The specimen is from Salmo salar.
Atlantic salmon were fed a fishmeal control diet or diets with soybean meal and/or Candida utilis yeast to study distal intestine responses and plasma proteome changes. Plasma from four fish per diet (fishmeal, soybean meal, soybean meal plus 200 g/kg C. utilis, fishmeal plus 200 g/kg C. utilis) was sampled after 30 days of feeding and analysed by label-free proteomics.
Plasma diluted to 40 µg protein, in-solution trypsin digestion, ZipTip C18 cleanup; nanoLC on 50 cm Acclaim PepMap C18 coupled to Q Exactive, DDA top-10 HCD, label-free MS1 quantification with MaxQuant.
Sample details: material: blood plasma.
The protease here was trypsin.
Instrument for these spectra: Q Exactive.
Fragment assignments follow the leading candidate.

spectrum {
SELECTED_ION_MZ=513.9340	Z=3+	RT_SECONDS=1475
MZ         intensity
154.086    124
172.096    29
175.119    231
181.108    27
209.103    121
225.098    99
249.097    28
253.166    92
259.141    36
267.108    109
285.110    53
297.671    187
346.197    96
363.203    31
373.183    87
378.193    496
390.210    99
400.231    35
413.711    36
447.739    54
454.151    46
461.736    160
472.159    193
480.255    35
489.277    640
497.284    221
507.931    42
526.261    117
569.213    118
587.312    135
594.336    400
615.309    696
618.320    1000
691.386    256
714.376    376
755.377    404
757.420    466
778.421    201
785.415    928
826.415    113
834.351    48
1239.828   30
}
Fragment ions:
y1 +R 175.119
y3 +NT 390.210
y4 +V 489.277
y5 +E 618.320
y6 +H 755.377
y6++ 378.193
y7 +A 826.415
y7++ 413.711
b5 615.309
b6 +V 714.376
b7 +A 785.415
b8++ +H 461.736
b9++ +E 526.261
y2-NH3 259.141
y3-NH3 373.183
b2-NH3 253.166
a5 587.312
a7 757.420
precursor-H2O+++ 507.931
int AH-CO 181.108
int AH 209.103
int HE-H2O 249.097
int HE 267.108
Best match: IRESEVAHEVNTR, 0.99
Molecular formula: C63H106N22O23
Calculated monoisotopic mass: 1538.7801 Da
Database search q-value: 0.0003
Species: Salmo salar
Neutral mass: 1538.780 Da
Stretches of unproven order: I1-E5, N11-T12